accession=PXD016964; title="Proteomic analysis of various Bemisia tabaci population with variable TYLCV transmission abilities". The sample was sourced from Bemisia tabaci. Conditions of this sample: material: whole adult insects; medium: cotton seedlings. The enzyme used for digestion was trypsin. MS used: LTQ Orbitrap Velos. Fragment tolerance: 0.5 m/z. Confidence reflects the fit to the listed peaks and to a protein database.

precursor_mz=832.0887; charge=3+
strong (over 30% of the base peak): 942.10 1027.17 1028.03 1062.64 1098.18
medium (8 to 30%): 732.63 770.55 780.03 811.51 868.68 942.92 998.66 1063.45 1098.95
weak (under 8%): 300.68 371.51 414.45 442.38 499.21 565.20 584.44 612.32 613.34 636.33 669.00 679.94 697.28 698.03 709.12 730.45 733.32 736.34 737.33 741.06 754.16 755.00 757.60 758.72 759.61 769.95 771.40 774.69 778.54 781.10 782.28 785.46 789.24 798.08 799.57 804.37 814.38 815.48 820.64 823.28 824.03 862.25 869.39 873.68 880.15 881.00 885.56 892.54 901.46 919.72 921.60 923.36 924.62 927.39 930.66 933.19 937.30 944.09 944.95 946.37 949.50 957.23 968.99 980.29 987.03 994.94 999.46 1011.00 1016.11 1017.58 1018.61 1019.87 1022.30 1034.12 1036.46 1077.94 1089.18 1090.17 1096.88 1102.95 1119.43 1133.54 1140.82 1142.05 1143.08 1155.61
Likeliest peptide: DAIAAGIFNDLGSGSNVDLC(+45.99)VIRK, 90%
Modifications: methylthio (MMTS) blocking on C20
Theoretical neutral mass: 2493.2356 Da
Precursor error: +3.5 ppm
Matched intensity: 52%
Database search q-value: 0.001
Protein match: proteasome endopeptidase complex (BEMITA_LOCUS11735, A0A9P0F885)
Order taken from the database: D1-A2, D10-V17, D18-K24
Ions assigned:
442.38  b5
499.21  b6
612.32  b7
613.34  b7 13C
732.63  y21+++
770.55  y22+++
811.51  y15++
868.68  y16++
892.54  y7
942.10  y17++
998.66  y18++
1027.17  y19++
1062.64  y20++
1098.18  y21++